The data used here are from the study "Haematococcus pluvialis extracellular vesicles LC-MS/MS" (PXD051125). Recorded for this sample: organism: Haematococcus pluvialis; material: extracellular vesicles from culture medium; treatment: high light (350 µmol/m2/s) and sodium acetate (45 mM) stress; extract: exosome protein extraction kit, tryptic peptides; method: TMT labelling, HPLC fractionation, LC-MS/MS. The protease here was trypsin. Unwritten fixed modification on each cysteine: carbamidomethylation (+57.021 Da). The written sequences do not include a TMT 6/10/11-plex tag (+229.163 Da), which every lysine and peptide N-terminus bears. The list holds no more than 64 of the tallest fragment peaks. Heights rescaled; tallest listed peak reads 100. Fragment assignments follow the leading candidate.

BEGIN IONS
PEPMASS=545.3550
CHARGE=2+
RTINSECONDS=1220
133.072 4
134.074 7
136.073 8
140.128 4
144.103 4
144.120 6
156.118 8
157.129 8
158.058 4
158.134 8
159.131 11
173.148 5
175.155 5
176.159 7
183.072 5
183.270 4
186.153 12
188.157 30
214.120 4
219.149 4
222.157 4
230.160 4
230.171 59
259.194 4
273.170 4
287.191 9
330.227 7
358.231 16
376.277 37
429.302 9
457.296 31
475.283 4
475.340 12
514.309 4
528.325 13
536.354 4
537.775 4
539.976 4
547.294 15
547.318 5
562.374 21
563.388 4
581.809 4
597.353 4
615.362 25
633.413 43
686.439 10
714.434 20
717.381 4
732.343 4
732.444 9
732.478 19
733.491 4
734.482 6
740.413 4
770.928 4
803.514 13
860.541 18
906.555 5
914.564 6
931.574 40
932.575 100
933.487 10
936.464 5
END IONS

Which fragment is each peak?
230.171 -> whole tag, 259.194 -> a1+, 287.191 -> b1+, 358.231 -> b2+, 376.277 -> y1+, 429.302 -> a3+, 457.296 -> b3+, 475.340 -> y2+, 528.325 -> b4+, 536.354 -> precursor-H2O++, 562.374 -> y3+, 597.353 -> b5-H2O+, 615.362 -> b5+, 633.413 -> y4+, 686.439 -> a6+, 714.434 -> b6+, 732.478 -> y5+, 803.514 -> y6+

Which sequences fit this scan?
{"GAVASVK": "confident"}

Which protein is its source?
Polyadenylate-binding protein (HaLaN_02092, A0A699YML2, Haematococcus lacustris), residues 48 to 54 (shared; other genes: 3).

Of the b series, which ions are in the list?
b1, b2, b3, b4, b5 and b6.

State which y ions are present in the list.
y1, y2, y3, y4, y5 and y6.